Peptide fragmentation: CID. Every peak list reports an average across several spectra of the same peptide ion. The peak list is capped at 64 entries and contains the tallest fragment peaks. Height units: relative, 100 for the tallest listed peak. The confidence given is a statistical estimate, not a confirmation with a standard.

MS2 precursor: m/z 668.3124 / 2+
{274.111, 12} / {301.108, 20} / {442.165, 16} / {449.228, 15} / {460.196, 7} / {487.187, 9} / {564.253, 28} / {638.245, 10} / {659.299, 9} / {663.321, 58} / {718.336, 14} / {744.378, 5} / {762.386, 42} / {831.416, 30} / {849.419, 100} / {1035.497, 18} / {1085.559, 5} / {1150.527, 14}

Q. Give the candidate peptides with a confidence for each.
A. ANDWSVVDSGTGK
Est. probability: 99%
Other contenders: none

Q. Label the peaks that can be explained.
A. y5 (449.23); y6 (564.25); y7 (663.32); y8 (762.39); y9 (849.42); y10 (1035.50); y11 (1150.53); b3 (301.11); b4 (487.19); y8-H2O (744.38); y9-H2O (831.42); p-H2O++ (659.30); internal WS (274.11)

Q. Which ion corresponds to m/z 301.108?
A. m/z 301.108 is labelled b3, which refers to the first 3 residues (AND), charge 1+.

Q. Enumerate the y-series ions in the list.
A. y5, y6, y7, y8, y9, y10 and y11.

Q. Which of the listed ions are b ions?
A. b3 and b4.